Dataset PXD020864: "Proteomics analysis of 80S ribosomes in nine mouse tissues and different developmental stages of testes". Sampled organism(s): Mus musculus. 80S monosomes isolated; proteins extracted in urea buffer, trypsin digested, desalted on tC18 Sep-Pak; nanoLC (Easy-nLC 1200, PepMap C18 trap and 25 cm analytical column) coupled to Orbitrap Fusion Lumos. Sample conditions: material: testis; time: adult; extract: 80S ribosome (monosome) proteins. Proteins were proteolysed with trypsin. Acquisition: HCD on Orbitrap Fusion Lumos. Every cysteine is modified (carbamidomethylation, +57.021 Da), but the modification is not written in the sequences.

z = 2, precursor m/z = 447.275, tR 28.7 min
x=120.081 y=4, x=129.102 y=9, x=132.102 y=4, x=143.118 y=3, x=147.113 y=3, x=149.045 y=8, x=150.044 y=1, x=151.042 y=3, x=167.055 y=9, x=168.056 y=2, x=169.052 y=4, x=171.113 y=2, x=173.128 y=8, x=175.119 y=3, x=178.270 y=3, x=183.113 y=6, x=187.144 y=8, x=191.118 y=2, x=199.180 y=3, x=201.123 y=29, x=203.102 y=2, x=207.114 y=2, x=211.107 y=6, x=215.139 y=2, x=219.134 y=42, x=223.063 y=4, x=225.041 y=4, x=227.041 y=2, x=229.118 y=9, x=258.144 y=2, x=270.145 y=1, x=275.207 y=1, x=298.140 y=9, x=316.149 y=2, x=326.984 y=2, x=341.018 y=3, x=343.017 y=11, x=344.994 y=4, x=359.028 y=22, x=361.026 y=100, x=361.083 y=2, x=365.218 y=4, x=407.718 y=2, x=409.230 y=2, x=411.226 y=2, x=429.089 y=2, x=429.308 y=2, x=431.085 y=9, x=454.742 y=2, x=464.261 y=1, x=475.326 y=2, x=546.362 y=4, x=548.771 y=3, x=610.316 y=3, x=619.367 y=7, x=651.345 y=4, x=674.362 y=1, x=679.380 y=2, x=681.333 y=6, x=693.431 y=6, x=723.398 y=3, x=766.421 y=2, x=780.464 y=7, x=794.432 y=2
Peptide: LSFASLKK
Confidence: 0.99
Also possible: none
Monoisotopic mass: 892.5382 Da | Bonds covered: 6 of 7 | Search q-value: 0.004 | Observed mass: 892.535 Da | Order not shown by the fragments: S5-L6
Peak labels:
147.113,y1
275.207,y2
475.326,y4
546.362,y5
693.431,y6
780.464,y7
201.123,b2
129.102,y1-H2O
183.113,b2-H2O
365.218,b7-H2O^2
173.128,a2
120.081,imm(F)